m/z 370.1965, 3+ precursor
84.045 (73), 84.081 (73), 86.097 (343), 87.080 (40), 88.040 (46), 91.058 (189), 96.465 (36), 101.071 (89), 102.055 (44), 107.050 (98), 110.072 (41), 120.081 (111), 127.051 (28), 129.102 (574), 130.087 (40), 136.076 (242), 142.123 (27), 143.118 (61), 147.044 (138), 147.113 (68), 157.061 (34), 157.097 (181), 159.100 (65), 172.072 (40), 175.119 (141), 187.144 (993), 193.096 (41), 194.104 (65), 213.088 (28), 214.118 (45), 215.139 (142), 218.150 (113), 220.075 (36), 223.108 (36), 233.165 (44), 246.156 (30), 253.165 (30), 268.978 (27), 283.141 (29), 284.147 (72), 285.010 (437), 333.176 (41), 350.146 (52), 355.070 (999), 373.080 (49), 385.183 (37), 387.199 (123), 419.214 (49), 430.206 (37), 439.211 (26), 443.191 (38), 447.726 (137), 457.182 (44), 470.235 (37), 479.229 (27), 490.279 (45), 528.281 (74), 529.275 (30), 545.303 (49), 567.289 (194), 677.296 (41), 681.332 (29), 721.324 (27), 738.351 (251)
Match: TLGVGNPHDAK
Confidence: secure, 99%
Other contenders: none
Mods: none; Chemical formula: C47H77N15O16; Monoisotopic mass: 1107.5673 Da; Error: +0.4 ppm; Source protein: Branched-chain-amino-acid aminotransferase (WBGene00109249, A0A2A6BJN8); Protein positions: 212-222; Organism: Pristionchus pacificus; Neutral mass: 1107.568 Da; Order not shown by the fragments: T1-L2
Fragment assignments: [(84.081, "immonium K-NH3"), (86.097, "immonium L/I"), (88.040, "immonium D"), (110.072, "immonium H"), (129.102, "y1-H2O"), (130.087, "y1-NH3"), (147.113, "y1"), (187.144, "a2"), (214.118, "GVG internal"), (215.139, "b2"), (218.150, "y2"), (284.147, "y5 2+"), (333.176, "y3"), (350.146, "PHD internal"), (419.214, "y8 2+"), (439.211, "y9-NH3 2+"), (447.726, "y9 2+"), (470.235, "y4"), (567.289, "y5"), (681.332, "y6"), (721.324, "y7-NH3"), (738.351, "y7")]

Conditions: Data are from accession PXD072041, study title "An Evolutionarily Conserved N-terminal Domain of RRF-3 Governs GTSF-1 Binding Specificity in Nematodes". Organisms in this study: Caenorhabditis briggsae and Pristionchus pacificus. Sample details: material: whole animals (gravid adults); genotype: wild type; treatment: IgG control (rabbit IgG); time: adult; extract: immunoprecipitation. enzyme=trypsin. The instrument was Q Exactive Plus, and the fragmentation method was HCD.